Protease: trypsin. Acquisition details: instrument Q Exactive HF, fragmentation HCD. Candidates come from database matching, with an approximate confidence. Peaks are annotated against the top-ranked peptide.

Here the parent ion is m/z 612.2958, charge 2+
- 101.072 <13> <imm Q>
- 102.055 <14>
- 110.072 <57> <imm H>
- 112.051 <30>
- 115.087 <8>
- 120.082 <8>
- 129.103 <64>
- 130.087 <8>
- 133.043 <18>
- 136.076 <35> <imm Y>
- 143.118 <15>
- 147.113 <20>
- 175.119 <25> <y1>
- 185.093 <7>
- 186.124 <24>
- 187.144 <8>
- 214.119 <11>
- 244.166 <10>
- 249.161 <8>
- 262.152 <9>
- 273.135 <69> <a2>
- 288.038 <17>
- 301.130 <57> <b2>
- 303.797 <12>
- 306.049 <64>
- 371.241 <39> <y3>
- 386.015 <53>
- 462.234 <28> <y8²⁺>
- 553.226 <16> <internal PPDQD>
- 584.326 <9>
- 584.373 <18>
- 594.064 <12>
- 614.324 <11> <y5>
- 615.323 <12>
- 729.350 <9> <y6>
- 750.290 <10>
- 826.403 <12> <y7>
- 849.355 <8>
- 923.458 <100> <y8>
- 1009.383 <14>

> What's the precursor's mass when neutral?
1222.577 Da, found by subtracting 1.00728 from the m/z and multiplying the difference by 2.

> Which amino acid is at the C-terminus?
R (arginine).

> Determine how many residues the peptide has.
Residues: 10.

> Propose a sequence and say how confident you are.
HYPPDQDPVR (0.99)

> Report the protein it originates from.
Protocadherin-like protein (LOC116305383, A0A6P8IZC5, Actinia tenebrosa), residues 1702 to 1711.

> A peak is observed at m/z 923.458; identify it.
The m/z 923.458 peak is y8, meaning the last 8 residues (PPDQDPVR), charge 1+.

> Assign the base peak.
m/z: 923.458 | Ion: y8 | Description: the last 8 residues (PPDQDPVR), charge 1+